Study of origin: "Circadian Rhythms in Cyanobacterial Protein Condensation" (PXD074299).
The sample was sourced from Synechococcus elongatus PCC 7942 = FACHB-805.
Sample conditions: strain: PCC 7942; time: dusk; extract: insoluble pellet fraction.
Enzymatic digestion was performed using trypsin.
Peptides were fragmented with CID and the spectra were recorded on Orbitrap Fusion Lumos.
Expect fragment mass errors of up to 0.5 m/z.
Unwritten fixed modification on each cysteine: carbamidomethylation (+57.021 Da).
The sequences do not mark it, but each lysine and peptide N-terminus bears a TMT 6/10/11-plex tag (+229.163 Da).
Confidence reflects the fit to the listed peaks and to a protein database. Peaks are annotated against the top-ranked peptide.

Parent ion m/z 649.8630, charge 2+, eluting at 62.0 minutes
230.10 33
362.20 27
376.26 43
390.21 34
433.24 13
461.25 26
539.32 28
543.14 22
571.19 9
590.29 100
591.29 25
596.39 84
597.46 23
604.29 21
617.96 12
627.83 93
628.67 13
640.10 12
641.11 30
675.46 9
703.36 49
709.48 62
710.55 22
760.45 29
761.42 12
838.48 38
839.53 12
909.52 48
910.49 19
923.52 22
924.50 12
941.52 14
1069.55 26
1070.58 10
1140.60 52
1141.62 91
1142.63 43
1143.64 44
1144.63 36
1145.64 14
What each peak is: 362.20 a1, 376.26 y1, 390.21 b1, 433.24 a2, 461.25 b2, 539.32 y2, 590.29 b3, 591.29 b3 isotope, 596.39 y3, 597.46 y3 isotope, 641.11 precursor-H2O(2+), 703.36 b4, 709.48 y4, 710.55 y4 isotope, 760.45 b5, 761.42 b5 isotope, 838.48 y5, 839.53 y5 isotope, 909.52 y6, 910.49 y6 isotope, 923.52 b6, 924.50 b6 isotope
Proposed sequence: CAELGYK 99%
Mods: only the fixed ones; Monoisotopic mass: 1297.7106 Da; Error: +0.6 ppm; Share of listed intensity explained: 58%; Cleavages seen: 6 of 6; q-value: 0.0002; Residues whose order the peaks leave open: none